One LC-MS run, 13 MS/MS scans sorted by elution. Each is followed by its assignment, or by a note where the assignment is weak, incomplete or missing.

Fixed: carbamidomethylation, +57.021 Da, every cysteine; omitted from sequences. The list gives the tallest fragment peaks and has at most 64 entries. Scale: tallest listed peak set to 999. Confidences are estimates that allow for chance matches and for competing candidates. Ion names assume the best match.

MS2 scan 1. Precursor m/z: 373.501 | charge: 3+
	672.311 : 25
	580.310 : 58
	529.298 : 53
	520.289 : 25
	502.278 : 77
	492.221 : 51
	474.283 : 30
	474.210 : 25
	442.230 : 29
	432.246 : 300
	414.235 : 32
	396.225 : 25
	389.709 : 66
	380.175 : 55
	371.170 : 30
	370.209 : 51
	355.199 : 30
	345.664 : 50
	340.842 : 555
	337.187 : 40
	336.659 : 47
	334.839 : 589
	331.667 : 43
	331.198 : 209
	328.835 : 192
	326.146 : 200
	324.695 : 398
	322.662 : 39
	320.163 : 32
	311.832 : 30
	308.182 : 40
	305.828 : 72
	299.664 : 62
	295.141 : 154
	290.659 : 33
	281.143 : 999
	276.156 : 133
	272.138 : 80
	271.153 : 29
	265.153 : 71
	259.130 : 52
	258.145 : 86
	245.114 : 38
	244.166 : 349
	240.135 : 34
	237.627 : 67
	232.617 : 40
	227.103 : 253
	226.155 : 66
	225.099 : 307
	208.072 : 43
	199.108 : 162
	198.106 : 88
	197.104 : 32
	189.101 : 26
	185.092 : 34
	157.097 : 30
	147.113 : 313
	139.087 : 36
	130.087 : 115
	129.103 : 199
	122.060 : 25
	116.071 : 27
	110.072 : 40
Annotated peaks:
y1 +K: 147.113
y2 +P: 244.166
y3 +S: 331.198
y4 +T: 432.246
y5 +P: 529.298
y5^2: 265.153
b2 +SH: 225.099
b3 +T: 326.146
y1-H2O: 129.103
y1-NH3: 130.087
y2-H2O: 226.155
y3-H2O^2: 157.097
y4-H2O: 414.235
y6-H3PO4^2: 299.664
b5-H3PO4: 492.221
b6-H3PO4^2: 295.141
b7-H3PO4^2: 345.664
a2: 197.104
p-H3PO4^3: 340.842
imm(H): 110.072
Best hit: SHTPS(+79.97)PTSPK
Match probability: 99%
Residues whose order the peaks leave open: S1-H2, P4-S5

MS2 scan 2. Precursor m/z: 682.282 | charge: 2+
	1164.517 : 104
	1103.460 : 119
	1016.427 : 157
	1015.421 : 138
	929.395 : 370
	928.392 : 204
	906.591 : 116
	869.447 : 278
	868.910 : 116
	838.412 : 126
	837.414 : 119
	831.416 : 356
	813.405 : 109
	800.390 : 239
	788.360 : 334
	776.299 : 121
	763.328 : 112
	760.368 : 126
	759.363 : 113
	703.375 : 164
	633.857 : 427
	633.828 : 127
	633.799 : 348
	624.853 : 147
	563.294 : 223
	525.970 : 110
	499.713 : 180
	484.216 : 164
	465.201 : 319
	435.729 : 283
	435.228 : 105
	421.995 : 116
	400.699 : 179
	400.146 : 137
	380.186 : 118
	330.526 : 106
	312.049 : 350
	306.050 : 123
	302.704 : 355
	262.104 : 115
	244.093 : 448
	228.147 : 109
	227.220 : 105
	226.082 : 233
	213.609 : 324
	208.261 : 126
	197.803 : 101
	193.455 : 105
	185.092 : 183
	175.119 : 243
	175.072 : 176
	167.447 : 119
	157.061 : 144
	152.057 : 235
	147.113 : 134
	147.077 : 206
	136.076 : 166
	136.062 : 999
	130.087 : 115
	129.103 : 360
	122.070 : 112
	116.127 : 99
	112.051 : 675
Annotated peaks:
y1 +R: 175.119
y5: 563.294
y8 +PTS(+79.97): 928.392
y9 +S: 1015.421
b2 +SS: 175.072
b3 +S: 262.104
b2-H2O: 157.061
b3-H2O: 244.093
a2: 147.077
y9 M+1: 1016.427
Best hit: SSSSSPTS(+79.97)PGSFR
Match probability: 80%
Lower-ranked matches: SSSSSPT(+79.97)SPGSFR, probability 5%
These differ only in where the modification sits.

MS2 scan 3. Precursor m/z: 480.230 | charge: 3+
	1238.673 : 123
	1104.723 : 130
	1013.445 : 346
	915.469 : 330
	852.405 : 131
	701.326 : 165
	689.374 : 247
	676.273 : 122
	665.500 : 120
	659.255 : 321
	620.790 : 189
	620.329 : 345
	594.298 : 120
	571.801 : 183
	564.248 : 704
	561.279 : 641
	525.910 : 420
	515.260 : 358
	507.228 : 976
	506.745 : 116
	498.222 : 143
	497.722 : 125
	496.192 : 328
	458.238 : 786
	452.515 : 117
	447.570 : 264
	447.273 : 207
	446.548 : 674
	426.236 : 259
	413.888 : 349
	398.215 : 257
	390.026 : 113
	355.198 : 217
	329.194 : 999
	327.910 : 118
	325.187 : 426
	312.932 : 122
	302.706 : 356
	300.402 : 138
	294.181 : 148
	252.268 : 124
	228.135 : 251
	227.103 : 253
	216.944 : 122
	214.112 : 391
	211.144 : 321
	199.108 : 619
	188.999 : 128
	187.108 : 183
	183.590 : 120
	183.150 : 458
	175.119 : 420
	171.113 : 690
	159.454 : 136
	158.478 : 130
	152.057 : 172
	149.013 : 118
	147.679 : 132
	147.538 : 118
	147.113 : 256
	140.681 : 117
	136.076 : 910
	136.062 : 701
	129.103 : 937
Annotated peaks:
y1 +R: 175.119
y3 +PG: 329.194
y4 +S(+79.97): 496.192
y5 +Y: 659.255
y8 +PEK: 1013.445
y8^2: 507.228
y9^2 +N: 564.248
y10^2 +L: 620.790
y11^3 +P: 446.548
b2 +TP: 199.108
b4 +LN: 426.236
y4-H3PO4: 398.215
y5-H3PO4: 561.279
y6-H3PO4: 689.374
y8-H3PO4: 915.469
y8-H3PO4^2: 458.238
y8-H2O^2: 498.222
y9-H3PO4^2: 515.260
y10-H3PO4^2: 571.801
y11-H3PO4^2: 620.329
b3-H2O: 294.181
a2: 171.113
p-H3PO4^3: 447.570
PL-CO internal: 183.150
PL internal: 211.144
PE internal: 227.103
LN internal: 228.135
PLN internal: 325.187
PEK internal: 355.198
imm(Y): 136.076
Best hit: TPLNPEKYS(+79.97)PGR
Match probability: 99%
Residues whose order the peaks leave open: P5-K7, P10-G11

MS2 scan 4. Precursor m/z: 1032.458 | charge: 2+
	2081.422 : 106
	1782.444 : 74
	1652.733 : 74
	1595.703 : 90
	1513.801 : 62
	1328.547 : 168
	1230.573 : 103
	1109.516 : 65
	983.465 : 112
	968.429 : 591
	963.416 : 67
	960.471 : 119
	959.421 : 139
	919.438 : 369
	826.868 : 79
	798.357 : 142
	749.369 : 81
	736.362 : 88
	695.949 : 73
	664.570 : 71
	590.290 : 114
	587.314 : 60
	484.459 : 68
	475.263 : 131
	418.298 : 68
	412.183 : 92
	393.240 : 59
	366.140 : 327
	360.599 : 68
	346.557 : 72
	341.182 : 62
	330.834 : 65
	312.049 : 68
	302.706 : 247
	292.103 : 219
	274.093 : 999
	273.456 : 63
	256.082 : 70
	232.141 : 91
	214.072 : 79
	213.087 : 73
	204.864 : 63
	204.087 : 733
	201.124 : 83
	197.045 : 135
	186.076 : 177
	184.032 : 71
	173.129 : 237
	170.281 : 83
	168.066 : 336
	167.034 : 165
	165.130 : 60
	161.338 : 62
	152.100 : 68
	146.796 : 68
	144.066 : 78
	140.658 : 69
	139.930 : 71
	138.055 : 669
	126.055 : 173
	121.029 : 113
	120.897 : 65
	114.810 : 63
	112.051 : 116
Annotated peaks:
y2 +GR: 232.141
y5 +SGV: 475.263
y6 +D: 590.290
y9 +QEL: 960.471
y12 +SNS(+79.97): 1328.547
y15 +PGL: 1595.703
y15^2: 798.357
y16 +G: 1652.733
y16^2: 826.868
y19^2 +PDA: 968.429
b5: 412.183
b9: 736.362
y12-H3PO4: 1230.573
y15-H3PO4^2: 749.369
y19-H2O^2: 959.421
p-H3PO4^2: 983.465
Best hit: GAPDAGPGLSNS(+79.97)QELDSGVGR
Match probability: 85%
Residues whose order the peaks leave open: G1-A2, P3-A5, P7-L9, S10-S12, Q13-L15, S17-V19, G20-R21

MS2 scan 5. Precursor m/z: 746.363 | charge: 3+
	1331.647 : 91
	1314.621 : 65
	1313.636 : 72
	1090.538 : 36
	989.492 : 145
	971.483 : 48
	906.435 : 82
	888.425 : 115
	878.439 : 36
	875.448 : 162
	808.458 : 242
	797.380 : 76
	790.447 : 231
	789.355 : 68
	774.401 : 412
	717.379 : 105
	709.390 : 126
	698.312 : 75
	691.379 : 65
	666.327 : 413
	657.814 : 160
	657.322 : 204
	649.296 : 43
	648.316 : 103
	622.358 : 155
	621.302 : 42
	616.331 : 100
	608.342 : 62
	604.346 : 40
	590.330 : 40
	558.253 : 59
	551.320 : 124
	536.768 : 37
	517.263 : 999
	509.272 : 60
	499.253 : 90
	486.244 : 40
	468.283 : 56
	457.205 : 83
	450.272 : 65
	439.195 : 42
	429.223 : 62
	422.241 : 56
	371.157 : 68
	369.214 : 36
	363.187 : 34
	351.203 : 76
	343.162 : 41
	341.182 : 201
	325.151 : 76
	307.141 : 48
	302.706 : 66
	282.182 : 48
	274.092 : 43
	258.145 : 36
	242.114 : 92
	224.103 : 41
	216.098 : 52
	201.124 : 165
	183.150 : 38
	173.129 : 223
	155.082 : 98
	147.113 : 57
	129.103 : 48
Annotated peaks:
y1 +K: 147.113
y3 +SE: 363.187
y5 +PG: 517.263
y6 +V: 616.331
y7 +T: 717.379
y8 +G: 774.401
y9 +T: 875.448
y10 +N: 989.492
y11 +T: 1090.538
y14 +PGS: 1331.647
y14^2: 666.327
b2 +TV: 201.124
b3 +G: 258.145
b6 +T(+79.97)PI: 649.296
b9 +ASV: 906.435
y1-H2O: 129.103
y5-H2O: 499.253
y9-H2O^2: 429.223
y10-H2O: 971.483
y10-H2O^2: 486.244
y11-H2O^2: 536.768
y14-H2O: 1313.636
y14-NH3: 1314.621
y14-H2O^2: 657.322
y14-NH3^2: 657.814
b4-H3PO4: 341.182
b6-H3PO4: 551.320
b7-H3PO4: 622.358
b8-H3PO4: 709.390
b8-H2O: 789.355
b9-H3PO4: 808.458
b9-H2O: 888.425
a2: 173.129
a6: 621.302
a9: 878.439
PG internal: 155.082
TN internal: 216.098
PGS-H2O internal: 224.103
PGS internal: 242.114
PIA internal: 282.182
PGST internal: 343.162
PIAS internal: 369.214
PGSE internal: 371.157
PGSTN internal: 457.205
PIASV internal: 468.283
PGSTNT internal: 558.253
Best hit: TVGT(+79.97)PIASVPGSTNTGTVPGSEK
Match probability: 98%
Residues whose order the peaks leave open: T1-V2, T4-I6, A7-V9, P10-S12, P19-G20, S21-E22

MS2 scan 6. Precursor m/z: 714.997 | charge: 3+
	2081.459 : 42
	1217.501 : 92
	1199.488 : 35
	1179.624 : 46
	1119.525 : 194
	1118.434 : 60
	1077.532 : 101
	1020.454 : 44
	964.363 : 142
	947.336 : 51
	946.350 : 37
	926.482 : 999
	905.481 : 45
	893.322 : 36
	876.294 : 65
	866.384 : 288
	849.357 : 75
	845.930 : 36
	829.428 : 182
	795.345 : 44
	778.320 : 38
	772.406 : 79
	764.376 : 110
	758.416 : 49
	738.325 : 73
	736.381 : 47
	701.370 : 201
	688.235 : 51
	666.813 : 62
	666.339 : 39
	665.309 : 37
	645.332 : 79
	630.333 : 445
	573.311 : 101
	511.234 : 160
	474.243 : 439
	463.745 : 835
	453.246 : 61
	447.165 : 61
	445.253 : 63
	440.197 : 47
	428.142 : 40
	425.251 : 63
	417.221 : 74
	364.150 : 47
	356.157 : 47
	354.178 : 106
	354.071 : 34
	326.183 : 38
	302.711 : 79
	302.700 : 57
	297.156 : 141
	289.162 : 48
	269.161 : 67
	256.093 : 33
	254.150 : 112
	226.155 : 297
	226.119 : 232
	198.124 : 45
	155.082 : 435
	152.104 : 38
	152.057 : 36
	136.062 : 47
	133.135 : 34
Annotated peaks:
y3 +GGR: 289.162
y5 +GA: 417.221
y6 +G: 474.243
y7 +V: 573.311
y8 +G: 630.333
y9 +A: 701.370
y10 +A: 772.406
y11 +G: 829.428
y12 +P: 926.482
y12^2: 463.745
y15 +PGV: 1179.624
b9: 893.322
b10 +A: 964.363
b12 +PG: 1118.434
b13 +V: 1217.501
b3-NH3: 256.093
b4-H3PO4: 356.157
b7-NH3: 688.235
b8-H3PO4: 738.325
b9-H3PO4: 795.345
b9-NH3: 876.294
b10-H3PO4: 866.384
b10-H2O: 946.350
b10-NH3: 947.336
b12-H3PO4: 1020.454
b13-H3PO4: 1119.525
b13-H2O: 1199.488
PG internal: 155.082
GAP internal: 226.119
PGV internal: 254.150
PGAA internal: 297.156
PGAAG internal: 354.178
PPGMG internal: 440.197
PGAAGV internal: 453.246
PPGMGA internal: 511.234
Best hit: QSGT(+79.97)PPGMGAPGVPGAAGVGGAGGR
Match probability: 95%
Residues whose order the peaks leave open: Q1-G9, P11-G12, G21-A22, G23-R25

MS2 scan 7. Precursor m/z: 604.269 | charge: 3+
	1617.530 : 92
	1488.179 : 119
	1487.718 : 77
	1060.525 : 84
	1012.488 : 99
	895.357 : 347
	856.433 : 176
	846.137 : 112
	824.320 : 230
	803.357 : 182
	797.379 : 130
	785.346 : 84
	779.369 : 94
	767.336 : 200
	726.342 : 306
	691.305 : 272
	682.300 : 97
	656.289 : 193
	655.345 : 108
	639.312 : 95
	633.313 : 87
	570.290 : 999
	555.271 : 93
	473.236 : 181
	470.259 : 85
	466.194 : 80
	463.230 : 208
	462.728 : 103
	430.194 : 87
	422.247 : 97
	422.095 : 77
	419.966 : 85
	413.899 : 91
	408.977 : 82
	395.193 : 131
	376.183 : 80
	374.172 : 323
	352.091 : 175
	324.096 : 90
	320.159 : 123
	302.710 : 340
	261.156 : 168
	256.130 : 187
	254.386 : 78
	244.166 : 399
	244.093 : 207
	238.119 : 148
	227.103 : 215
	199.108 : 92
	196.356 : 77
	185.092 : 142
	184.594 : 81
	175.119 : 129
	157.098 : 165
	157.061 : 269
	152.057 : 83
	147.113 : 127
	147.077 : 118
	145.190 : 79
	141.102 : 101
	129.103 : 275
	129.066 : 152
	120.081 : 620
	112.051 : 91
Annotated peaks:
y1 +K: 147.113
y2 +N: 261.156
y3 +D: 376.183
y4 +P: 473.236
y5 +P: 570.290
y7 +SS(+79.97): 824.320
y8 +A: 895.357
y12^2: 691.305
b5: 430.194
b7 +PE: 656.289
b8 +F: 803.357
y1-H2O: 129.103
y6-H3PO4: 639.312
y6-H3PO4^2: 320.159
y7-H3PO4: 726.342
y8-H3PO4: 797.379
y12-H2O^2: 682.300
b2-H2O: 157.061
b3-H2O: 244.093
b8-H2O: 785.346
a2: 147.077
SP-CO internal: 157.098
SP internal: 185.092
PE-CO internal: 199.108
PE internal: 227.103
SPA-H2O internal: 238.119
SPA internal: 256.130
SS(+79.97)P internal: 352.091
PEF internal: 374.172
PAPE internal: 395.193
PAPEFL internal: 655.345
imm(F): 120.081
Best hit: SSSPAPEFLASS(+79.97)PPDNK
Match probability: 98%
Residues whose order the peaks leave open: S1-A5, P6-E7, S11-S12

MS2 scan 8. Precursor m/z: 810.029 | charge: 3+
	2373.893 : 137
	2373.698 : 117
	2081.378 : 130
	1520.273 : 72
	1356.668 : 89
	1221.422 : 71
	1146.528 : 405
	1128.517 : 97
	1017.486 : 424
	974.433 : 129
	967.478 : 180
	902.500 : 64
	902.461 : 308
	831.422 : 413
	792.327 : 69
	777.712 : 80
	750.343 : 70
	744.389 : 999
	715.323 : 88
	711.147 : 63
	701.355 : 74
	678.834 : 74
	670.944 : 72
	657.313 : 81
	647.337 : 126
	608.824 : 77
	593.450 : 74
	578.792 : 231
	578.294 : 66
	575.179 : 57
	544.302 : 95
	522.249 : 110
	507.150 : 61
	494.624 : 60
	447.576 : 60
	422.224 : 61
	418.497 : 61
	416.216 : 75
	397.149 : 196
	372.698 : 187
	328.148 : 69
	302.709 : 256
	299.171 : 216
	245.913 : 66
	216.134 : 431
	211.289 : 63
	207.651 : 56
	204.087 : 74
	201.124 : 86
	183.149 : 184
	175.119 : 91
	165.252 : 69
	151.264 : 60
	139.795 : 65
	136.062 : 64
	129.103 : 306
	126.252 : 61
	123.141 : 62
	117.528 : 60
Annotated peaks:
y1 +R: 175.119
y5: 647.337
y6 +P: 744.389
y6^2: 372.698
y7 +S: 831.422
y7^2: 416.216
y8 +A: 902.461
y9 +D: 1017.486
y10 +E: 1146.528
y12 +PI: 1356.668
y12^2: 678.834
b2 +SK: 216.134
b3 +T(+79.97): 397.149
b7: 792.327
y10-H2O: 1128.517
y18-H3PO4^2: 967.478
b3-H3PO4: 299.171
b9-H3PO4: 974.433
b12-H3PO4^2: 657.313
b14-H3PO4^2: 750.343
PTE internal: 328.148
Best hit: SKT(+79.97)PPSNLS(+79.97)PIEDASPTEELR
Match probability: 95%
Residues whose order the peaks leave open: S1-K2, P4-N7, L8-S9, P10-I11, T17-L20

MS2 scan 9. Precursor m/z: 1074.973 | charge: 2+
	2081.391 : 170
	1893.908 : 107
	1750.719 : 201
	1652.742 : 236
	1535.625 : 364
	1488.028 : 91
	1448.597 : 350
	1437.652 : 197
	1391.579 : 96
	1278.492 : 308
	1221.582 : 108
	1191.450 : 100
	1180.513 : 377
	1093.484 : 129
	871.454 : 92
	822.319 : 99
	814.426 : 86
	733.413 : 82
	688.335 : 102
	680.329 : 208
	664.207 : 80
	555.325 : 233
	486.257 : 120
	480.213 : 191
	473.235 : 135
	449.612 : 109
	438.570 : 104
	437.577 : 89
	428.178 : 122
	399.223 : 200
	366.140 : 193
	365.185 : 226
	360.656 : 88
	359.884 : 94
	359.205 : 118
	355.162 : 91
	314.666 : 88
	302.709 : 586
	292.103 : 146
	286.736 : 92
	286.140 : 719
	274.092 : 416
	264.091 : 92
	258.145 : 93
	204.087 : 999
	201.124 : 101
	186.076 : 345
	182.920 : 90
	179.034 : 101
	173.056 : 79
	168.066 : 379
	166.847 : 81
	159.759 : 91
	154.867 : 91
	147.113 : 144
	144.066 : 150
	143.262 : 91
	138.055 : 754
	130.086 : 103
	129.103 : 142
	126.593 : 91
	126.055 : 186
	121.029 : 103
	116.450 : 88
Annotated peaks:
y1 +K: 147.113
y3 +SM: 365.185
y4 +D: 480.213
y6 +SL: 680.329
y11: 1278.492
y12 +L: 1391.579
y13 +G: 1448.597
y14 +S: 1535.625
y16 +SQ: 1750.719
b2 +GD: 173.056
b3 +I: 286.140
b4 +I: 399.223
b5 +S: 486.257
b9: 871.454
y1-H2O: 129.103
y1-NH3: 130.086
y10-H3PO4: 1093.484
y11-H3PO4: 1180.513
y14-H3PO4: 1437.652
y16-H3PO4: 1652.742
a3: 258.145
Best hit: GDIISQSGLSNST(+79.97)ESLDSMK
Match probability: 50%
Lower-ranked matches: GDIISQSGLSNS(+79.97)TESLDSMK, probability 45%
These differ only in where the modification sits.

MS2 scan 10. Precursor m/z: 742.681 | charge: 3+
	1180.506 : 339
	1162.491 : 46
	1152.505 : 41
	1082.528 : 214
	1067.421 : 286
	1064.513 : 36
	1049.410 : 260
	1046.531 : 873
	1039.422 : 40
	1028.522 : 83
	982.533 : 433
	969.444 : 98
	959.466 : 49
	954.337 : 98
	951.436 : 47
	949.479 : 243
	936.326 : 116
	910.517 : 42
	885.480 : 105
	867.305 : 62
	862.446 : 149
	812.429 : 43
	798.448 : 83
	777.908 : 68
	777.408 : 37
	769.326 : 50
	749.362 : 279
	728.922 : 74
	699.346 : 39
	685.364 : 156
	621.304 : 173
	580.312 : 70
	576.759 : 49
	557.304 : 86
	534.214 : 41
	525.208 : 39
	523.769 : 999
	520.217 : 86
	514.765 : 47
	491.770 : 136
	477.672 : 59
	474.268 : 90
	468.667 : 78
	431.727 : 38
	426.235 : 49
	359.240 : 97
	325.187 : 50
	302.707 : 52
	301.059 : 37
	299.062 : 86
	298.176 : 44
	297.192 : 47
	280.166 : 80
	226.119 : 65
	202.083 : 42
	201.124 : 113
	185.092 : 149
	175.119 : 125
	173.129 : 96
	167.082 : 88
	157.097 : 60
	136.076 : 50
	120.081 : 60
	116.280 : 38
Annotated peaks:
y1 +R: 175.119
y3 +AL: 359.240
y4 +D: 474.268
y5 +M(+15.99): 621.304
y6 +Q: 749.362
y7 +L: 862.446
y7^2: 431.727
y8 +S: 949.479
y9 +P: 1046.531
y9^2: 523.769
y10^2 +L: 580.312
b2 +SN: 202.083
b7: 867.305
b8 +S: 954.337
b8^2: 477.672
b9 +L: 1067.421
b9^2: 534.214
b10 +L: 1180.506
y5-CH4SO: 557.304
y6-CH4SO: 685.364
y7-CH4SO: 798.448
y8-CH4SO: 885.480
y9-CH4SO: 982.533
y9-H2O: 1028.522
y9-CH4SO^2: 491.770
y9-H2O^2: 514.765
b7-H3PO4: 769.326
b8-H2O: 936.326
b8-H2O^2: 468.667
b9-H3PO4: 969.444
b9-H2O: 1049.410
b9-H2O^2: 525.208
b10-H3PO4: 1082.528
b10-H2O: 1162.491
a9: 1039.422
a10: 1152.505
PS-CO internal: 157.097
PS-H2O internal: 167.082
SL-CO internal: 173.129
PS internal: 185.092
SL internal: 201.124
LPS-H2O internal: 280.166
LPS internal: 298.176
PSLQ internal: 426.235
PTHYSL internal: 699.346
imm(Y): 136.076
Best hit: SNS(+79.97)PTHYSLLPSLQM(+15.99)DALR
Match probability: 85%
Lower-ranked matches: SNSPT(+79.97)HYSLLPSLQM(+15.99)DALR, probability 15%
These differ only in where the modification sits.
Residues whose order the peaks leave open: S1-N2, S3-Y7, A17-L18

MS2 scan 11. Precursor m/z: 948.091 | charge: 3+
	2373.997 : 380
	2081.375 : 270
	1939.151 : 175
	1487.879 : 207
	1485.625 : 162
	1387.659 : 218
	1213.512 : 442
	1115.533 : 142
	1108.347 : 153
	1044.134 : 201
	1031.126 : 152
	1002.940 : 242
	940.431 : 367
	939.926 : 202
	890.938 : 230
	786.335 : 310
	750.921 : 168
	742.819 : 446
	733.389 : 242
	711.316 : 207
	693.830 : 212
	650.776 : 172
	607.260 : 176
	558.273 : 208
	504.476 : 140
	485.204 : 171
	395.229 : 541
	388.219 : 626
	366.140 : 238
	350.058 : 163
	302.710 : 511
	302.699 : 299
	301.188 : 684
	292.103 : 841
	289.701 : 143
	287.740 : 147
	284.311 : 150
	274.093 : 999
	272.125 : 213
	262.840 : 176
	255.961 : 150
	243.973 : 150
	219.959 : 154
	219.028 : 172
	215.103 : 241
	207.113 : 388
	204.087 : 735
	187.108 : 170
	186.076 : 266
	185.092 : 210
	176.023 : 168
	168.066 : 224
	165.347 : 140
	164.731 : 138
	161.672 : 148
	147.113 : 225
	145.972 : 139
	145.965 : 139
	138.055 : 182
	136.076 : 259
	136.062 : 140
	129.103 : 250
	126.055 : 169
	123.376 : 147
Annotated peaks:
y1 +K: 147.113
y3 +PG: 301.188
y4 +S: 388.219
y7 +PTF: 733.389
y11: 1213.512
y11^2: 607.260
y12^2 +S: 650.776
y14^2 +PS: 742.819
y15^2 +S: 786.335
y18^2 +PPL: 939.926
b4: 485.204
y1-H2O: 129.103
y2-NH3: 187.108
y11-H3PO4: 1115.533
y11-H3PO4^2: 558.273
y14-H3PO4^2: 693.830
y18-H3PO4^2: 890.938
a2: 207.113
SSP internal: 272.125
SPPL internal: 395.229
imm(Y): 136.076
y18^2 M+1: 940.431
Best hit: AYSYFASSSPPLSPSSPSES(+79.97)PTFSPGK
Match probability: 80%
Lower-ranked matches: AYSYFASSSPPLSPSSPS(+79.97)ESPTFSPGK, probability 10%
These differ only in where the modification sits.

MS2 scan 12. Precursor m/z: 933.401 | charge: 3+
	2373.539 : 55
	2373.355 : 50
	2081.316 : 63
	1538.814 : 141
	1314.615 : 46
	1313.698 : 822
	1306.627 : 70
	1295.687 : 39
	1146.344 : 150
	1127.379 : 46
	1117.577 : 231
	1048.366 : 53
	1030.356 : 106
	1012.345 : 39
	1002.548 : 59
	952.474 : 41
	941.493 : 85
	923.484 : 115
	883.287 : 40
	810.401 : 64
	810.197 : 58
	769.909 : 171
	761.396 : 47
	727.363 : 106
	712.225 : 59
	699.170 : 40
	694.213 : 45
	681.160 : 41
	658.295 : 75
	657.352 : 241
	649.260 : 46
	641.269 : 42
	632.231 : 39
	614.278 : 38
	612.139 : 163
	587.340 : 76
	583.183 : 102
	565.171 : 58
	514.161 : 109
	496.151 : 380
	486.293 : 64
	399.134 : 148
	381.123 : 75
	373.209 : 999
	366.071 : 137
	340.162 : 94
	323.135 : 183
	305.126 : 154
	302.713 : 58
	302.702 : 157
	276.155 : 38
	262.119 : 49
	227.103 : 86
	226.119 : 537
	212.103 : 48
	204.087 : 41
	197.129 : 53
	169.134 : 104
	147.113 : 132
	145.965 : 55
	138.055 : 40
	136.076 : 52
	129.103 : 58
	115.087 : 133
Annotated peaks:
y1 +K: 147.113
y2 +E: 276.155
y3 +P: 373.209
y4 +I: 486.293
y5 +T: 587.340
y9: 1002.548
y10 +D: 1117.577
y12 +PV: 1313.698
y12^2: 657.352
y14 +PQ: 1538.814
y14^2: 769.909
b3 +(-17.03)-QSS(+79.97): 366.071
b5 +MD: 612.139
b6 +S: 699.170
b10: 1146.344
y1-H2O: 129.103
y12-H2O: 1295.687
y14-NH3^2: 761.396
b4-H3PO4: 399.134
b5-H3PO4: 514.161
b6-H2O: 681.160
b7-H2O: 810.197
b10-H3PO4: 1048.366
PV-CO internal: 169.134
PV internal: 197.129
NP internal: 212.103
PQ internal: 226.119
PE internal: 227.103
NF internal: 262.119
NPQ internal: 340.162
PVDTSN internal: 614.278
Best hit: (-17.03)-QSS(+79.97)MDSEGNFNPQPVDTSNITIPEK
Match probability: 55%
Lower-ranked matches: (-17.03)-QS(+79.97)SMDSEGNFNPQPVDTSNITIPEK, probability 45%
These differ only in where the modification sits.

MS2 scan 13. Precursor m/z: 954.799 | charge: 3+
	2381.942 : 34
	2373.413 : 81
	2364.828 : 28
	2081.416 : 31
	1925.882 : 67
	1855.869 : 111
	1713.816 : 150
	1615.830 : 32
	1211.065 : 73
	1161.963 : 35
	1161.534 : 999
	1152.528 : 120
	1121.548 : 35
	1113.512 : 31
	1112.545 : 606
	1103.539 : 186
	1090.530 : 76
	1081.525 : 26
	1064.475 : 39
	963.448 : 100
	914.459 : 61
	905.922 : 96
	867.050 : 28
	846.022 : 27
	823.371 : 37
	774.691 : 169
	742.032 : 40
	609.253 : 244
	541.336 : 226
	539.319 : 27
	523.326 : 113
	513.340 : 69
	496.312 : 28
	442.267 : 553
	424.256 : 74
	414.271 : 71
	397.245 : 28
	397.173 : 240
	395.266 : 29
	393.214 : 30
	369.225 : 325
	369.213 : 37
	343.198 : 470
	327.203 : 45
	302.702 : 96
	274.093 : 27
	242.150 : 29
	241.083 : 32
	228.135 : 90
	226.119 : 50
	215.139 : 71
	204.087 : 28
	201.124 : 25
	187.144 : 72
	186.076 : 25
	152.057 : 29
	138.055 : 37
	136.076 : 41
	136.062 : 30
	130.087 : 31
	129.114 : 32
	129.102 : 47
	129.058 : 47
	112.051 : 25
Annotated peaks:
y3 +PPR: 369.225
y16: 1713.816
y18 +PD: 1925.882
y18^2: 963.448
y20^2 +SD: 1064.475
y22^2 +PP: 1161.534
y23^2 +V: 1211.065
b2 +TL: 215.139
b3 +Q: 343.198
b4 +V: 442.267
b5 +V: 541.336
y16-H3PO4: 1615.830
y17-H2O^2: 905.922
y18-H3PO4^2: 914.459
y22-H3PO4^2: 1112.545
y22-H2O^2: 1152.528
b4-H2O: 424.256
b5-H2O: 523.326
a2: 187.144
a4: 414.271
a5: 513.340
QV internal: 228.135
LQ internal: 242.150
QVV internal: 327.203
PLLA internal: 395.266
PPSD internal: 397.173
PPSDPD internal: 609.253
imm(R): 129.114
Best hit: TLQVVPPSDPDPLLASWHGGTGTS(+79.97)PPR
Match probability: 60%
Lower-ranked matches: TLQVVPPSDPDPLLAS(+79.97)WHGGTGTSPPR, probability 20%; TLQVVPPSDPDPLLASWHGGTGT(+79.97)SPPR, probability 5%; TLQVVPPSDPDPLLASWHGGT(+79.97)GTSPPR, probability 5%
These differ only in where the modification sits.

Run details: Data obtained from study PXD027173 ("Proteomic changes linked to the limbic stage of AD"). Organism: Homo sapiens. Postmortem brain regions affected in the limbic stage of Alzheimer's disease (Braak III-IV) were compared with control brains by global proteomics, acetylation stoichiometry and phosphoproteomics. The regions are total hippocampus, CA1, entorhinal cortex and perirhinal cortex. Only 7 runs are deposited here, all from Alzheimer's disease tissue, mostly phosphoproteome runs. Conditions of this sample: material: brain tissue, hippocampal formation; clinical group: Alzheimer's disease (Braak stage III-IV); extract: Fe(III)-IMAC phosphopeptide enrichment. Cleavage enzyme: trypsin. The fragmentation method was HCD, and the measurements were made on Q Exactive HF.